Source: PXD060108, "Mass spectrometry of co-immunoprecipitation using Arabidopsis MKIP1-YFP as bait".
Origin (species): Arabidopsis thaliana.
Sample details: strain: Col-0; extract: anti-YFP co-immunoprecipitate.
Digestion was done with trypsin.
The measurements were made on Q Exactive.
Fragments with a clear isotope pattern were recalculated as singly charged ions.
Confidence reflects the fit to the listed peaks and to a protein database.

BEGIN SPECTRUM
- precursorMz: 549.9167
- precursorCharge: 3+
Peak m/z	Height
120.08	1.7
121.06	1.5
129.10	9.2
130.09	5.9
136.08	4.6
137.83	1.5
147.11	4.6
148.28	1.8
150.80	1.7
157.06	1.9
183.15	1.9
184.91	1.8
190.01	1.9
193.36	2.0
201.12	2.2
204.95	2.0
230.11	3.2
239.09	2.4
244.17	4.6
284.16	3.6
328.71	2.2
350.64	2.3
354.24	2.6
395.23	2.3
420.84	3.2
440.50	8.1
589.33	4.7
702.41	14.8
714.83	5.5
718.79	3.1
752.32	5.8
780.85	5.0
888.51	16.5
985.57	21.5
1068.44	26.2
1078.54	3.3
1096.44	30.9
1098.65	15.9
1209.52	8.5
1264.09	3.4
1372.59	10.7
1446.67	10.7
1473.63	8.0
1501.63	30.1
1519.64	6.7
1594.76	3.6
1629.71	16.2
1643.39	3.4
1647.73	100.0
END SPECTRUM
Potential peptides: unknown